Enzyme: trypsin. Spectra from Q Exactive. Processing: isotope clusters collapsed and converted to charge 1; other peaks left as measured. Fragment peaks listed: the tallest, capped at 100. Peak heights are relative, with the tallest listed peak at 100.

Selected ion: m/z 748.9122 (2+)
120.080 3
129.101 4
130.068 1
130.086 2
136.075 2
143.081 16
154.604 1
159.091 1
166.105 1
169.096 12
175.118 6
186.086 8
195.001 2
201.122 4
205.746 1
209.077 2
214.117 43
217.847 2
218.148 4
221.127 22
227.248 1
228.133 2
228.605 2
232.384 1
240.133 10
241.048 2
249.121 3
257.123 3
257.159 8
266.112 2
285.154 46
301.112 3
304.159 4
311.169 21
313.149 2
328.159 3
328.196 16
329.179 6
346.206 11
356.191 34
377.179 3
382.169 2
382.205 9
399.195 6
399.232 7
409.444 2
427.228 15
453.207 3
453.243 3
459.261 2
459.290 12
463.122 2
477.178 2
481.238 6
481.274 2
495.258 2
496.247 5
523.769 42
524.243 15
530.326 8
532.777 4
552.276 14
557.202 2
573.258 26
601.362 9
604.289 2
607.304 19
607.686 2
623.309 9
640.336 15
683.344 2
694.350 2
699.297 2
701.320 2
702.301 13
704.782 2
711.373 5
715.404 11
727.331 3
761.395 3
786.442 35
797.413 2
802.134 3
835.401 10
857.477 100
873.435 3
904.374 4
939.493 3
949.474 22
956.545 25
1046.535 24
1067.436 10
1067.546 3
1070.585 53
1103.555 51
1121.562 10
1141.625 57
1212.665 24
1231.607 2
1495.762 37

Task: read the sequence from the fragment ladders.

Precursor: m/z 748.9122; charge: 2+; neutral mass: 1495.810 Da.

Reading from the C-terminal end, the y series starts at water plus a proton (19.018):
y2 218.148: +199.130 = a gap, perhaps A + K
y3 346.206: +128.058 = Q
y4 459.290: +113.084 = L/I
y5 530.326: +71.036 = A
y6 601.362: +71.036 = A
y7 715.404: +114.042 = N
y8 786.442: +71.038 = A
y9 857.477: +71.035 = A
y10 956.545: +99.068 = V
y11 1070.585: +114.040 = N
y12 1141.625: +71.040 = A
y13 1212.665: +71.040 = A
The last y ion falls 284.15 short of MH+, which corresponds to a gap, perhaps Q + R

b ladder, read from the N-terminal end, beginning with a proton (1.007):
b2 143.081: +142.074 = tentatively A + A
b3 214.117: +71.036 = A
b4 285.154: +71.037 = A
b5 356.191: +71.037 = A
b6 427.228: +71.037 = A
b8 640.336: +213.108 = a gap, perhaps G + R, or N + V
b9 711.373: +71.037 = A

The steps fix (142.074 Da)AAAANVAANAALQ(199.130 Da), where a mass stands for residues that they leave open. Any L could be I.

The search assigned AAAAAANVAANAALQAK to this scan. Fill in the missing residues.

The gap of 142.074 is AA, calculated 142.074.
The gap of 199.130 is AK, calculated 199.132.
Total: 1495.811 Da calculated, 1495.810 Da from the precursor.

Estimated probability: 99%
Interpreted peaks:
857.477: y9
1141.625: y12
1070.585: y11
285.154: b4
214.117: b3
786.442: y8
356.191: b5
956.545: y10
1212.665: y13
949.474: b12-H2O
328.196: y3-H2O
143.081: b2
640.336: b8
524.243: b7-NH3
427.228: b6
459.290: y4
715.404: y7
346.206: y3
623.309: b8-NH3
601.362: y6
530.326: y5
257.159: a4
186.086: internal AN
399.232: a6
329.179: y3-NH3
711.373: b9
129.101: y1-H2O
201.122: y2-NH3
218.148: y2
257.123: internal AAN
328.159: internal AAAN
694.350: b9-NH3
130.086: y1-NH3